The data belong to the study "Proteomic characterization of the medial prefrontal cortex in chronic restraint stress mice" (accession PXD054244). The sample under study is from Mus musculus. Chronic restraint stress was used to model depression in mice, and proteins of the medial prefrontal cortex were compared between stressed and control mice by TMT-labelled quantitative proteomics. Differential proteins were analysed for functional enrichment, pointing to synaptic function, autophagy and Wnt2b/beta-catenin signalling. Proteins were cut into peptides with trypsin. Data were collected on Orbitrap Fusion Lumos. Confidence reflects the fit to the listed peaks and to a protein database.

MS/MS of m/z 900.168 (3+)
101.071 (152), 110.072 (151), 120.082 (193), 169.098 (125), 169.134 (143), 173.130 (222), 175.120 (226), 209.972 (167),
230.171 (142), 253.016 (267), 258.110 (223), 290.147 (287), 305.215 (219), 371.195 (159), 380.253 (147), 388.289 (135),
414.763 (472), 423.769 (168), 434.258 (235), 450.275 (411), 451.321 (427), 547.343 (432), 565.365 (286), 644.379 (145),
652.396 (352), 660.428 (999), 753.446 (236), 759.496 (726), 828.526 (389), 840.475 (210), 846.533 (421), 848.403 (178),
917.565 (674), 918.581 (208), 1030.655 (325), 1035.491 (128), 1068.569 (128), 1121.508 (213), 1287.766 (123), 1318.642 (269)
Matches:
1. (tmtpro)-ELLVSALQELETNNSTSNK(tmtpro)	very high
Modifications: a TMTpro tag on the N-terminus and a TMTpro tag on K19 | Chemical formula: C103[13C]14H198N26[15N]4O41 | Calculated monoisotopic mass: 2697.4682 Da | Share of listed intensity explained: 60% | Backbone bonds with an ion: 14 of 18 | Residues the ladder does not order: Q8-E9, L10-T12
Assigned peaks: 660.428 is b3; 759.496 is b4; 917.565 is b6; 547.343 is b2; 451.321 is y1; 846.533 is b5; 828.526 is b5-H2O; 652.396 is y3; 1030.655 is b7; 565.365 is y2; 753.446 is y4; 434.258 is b1; 258.110 is QE internal; 305.215 is whole tag; 840.475 is y5; 371.195 is LQE internal; 101.071 is immonium Q; 1068.569 is y7; 1287.766 is b9